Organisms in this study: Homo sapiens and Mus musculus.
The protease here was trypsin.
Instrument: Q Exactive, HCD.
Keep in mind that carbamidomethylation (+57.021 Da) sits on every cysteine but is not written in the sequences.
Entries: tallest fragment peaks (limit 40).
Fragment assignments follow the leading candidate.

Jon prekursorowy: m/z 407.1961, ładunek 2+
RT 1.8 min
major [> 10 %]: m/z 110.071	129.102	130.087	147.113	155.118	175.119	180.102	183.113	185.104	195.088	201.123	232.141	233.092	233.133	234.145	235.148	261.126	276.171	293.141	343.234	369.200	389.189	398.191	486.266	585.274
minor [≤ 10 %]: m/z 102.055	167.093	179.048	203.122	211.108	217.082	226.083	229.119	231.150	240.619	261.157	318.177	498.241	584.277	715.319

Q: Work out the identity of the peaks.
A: y1 +R 175.12, y2 +G 232.14, y3 +H 369.20, y4 +E 498.24, y5 +S 585.27, y5^2 293.14, b2 +EV 229.12, y4-18^2 240.62, b2-18 211.11, a1 102.06, a2 201.12, p-18^2 398.19, immonium H 110.07

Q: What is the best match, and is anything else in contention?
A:
1. EVSEHGR [high]

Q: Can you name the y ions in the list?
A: y1, y2, y3, y4 and y5.

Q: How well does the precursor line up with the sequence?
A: m/z (calc) = 407.1961; error = 0.0 ppm.